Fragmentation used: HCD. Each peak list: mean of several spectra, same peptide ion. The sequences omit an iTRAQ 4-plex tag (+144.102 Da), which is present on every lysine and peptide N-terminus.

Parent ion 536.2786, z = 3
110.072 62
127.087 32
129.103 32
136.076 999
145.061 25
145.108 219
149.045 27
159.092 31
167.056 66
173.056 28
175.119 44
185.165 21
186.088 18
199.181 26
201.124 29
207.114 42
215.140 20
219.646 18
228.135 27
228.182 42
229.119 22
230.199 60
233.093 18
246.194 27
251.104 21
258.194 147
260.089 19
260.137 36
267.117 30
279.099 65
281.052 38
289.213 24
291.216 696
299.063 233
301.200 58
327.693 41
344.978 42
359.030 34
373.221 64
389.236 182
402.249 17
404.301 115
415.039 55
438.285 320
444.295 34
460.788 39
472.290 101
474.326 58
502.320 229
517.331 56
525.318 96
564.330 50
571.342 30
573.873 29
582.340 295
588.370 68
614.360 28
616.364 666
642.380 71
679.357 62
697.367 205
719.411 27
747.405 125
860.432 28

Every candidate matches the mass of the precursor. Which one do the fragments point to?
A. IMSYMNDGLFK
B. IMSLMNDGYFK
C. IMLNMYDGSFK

Final answer: C, IMLNMYDGSFK. The matched b and y ions number 5 for A, 5 for B and 12 for C.

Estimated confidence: 99%
Marked peaks:
291.216 → y1
438.285 → y2
219.646 → y2++
525.318 → y3
582.340 → y4
697.367 → y5
860.432 → y6
258.194 → b1
389.236 → b2
502.320 → b3
616.364 → b4
747.405 → b5
564.330 → y4-H2O
679.357 → y5-H2O
230.199 → a1
474.326 → a3
588.370 → a4
719.411 → a5
145.061 → int GS
173.056 → int DG
228.135 → int LN
251.104 → int YD-CO
260.089 → int DGS
279.099 → int YD
136.076 → imm Y
145.108 → whole tag